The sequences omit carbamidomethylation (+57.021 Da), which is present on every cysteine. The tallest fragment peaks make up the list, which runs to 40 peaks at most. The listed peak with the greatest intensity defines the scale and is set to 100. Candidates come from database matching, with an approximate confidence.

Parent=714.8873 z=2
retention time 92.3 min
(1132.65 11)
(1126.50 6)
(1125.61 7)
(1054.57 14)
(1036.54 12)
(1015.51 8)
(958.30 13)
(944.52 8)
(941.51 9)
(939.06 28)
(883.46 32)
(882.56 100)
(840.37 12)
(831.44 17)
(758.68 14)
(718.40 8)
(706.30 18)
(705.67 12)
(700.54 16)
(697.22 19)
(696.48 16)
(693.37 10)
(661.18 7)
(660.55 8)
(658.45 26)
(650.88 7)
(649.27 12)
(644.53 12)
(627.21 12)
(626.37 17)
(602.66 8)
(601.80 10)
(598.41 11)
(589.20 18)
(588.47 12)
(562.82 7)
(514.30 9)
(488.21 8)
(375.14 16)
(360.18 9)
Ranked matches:
- GAVGEALLETLAER (near certain)
PTMs: none
Precursor error: -1.4 ppm
Backbone bonds with an ion: 9 of 13
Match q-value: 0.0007
Protein: USG-1 protein (usg, P08390)
Location: 14-27
Species: Escherichia coli
Neutral mass: 1427.760 Da
Cleavage: one end was not made by the enzyme
Fragment ions: y3+ (375.14) | y4+ (488.21) | y5+ (589.20) | b7+ (598.41) | y12++ (650.88) | b8-H2O+ (693.37) | precursor-H2O++ (705.67) | y6+ (718.40) | y7+ (831.44) | b9+ (840.37) | b10+ (941.51) | y8+ (944.52) | y9+ (1015.51) | b11-H2O+ (1036.54) | b11+ (1054.57) | b12+ (1125.61)

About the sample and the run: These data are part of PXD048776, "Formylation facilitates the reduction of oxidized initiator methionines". Sample source (organism): Escherichia coli. Recorded for this sample: method: C18 nanoLC, Orbitrap Fusion Lumos, positive mode, DDA CID. Protein cleavage by trypsin. Precursors were fragmented using CID. Low-resolution MS/MS; allow 0.5 m/z on fragment masses.